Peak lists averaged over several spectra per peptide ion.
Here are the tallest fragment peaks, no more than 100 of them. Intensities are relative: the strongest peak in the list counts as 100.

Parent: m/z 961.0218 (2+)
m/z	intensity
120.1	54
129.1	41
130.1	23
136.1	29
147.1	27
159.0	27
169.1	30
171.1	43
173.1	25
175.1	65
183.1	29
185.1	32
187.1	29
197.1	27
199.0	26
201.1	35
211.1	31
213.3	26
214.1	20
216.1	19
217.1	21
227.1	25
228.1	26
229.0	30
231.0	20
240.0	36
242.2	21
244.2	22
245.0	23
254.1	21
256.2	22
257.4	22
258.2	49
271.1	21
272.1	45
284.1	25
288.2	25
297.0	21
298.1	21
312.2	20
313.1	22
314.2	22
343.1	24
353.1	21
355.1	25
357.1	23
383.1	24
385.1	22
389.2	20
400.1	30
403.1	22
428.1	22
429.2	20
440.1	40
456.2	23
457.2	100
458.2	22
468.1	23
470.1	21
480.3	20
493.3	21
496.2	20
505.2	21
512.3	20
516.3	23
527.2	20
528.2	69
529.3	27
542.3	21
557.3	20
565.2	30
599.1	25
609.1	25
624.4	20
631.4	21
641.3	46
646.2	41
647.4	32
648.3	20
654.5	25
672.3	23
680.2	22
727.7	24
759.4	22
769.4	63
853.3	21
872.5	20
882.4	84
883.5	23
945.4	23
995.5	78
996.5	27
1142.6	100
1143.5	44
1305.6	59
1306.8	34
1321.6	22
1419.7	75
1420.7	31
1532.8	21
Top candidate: VASMLNYFLLQLAGPQR
Match confidence: 99%
Monoisotopic mass: 1920.0291 Da
Share of listed intensity explained: 42%
Bond coverage: 14 of 16
Residues whose order the peaks leave open: V1-A2, P15-Q16
Peaks accounted for:
m/z 175.1: y1
m/z 400.1: y3
m/z 457.2: y4
m/z 528.2: y5
m/z 641.3: y6
m/z 769.4: y7
m/z 882.4: y8
m/z 995.5: y9
m/z 1142.6: y10
m/z 1305.6: y11
m/z 1419.7: y12
m/z 1532.8: y13
m/z 171.1: b2
m/z 258.2: b3
m/z 389.2: b4
m/z 383.1: y3-NH3
m/z 240.0: b3-H2O
m/z 599.1: b6-NH3
m/z 120.1: imm(F)
m/z 136.1: imm(Y)
m/z 458.2: y4 isotope
m/z 529.3: y5 isotope
m/z 883.5: y8 isotope
m/z 996.5: y9 isotope
m/z 1143.5: y10 isotope
m/z 1306.8: y11 isotope
m/z 1420.7: y12 isotope

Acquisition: The sample comes from Zea mays. Which fragmentation method? HCD. The fragment scans are low resolution (about ±0.5 m/z).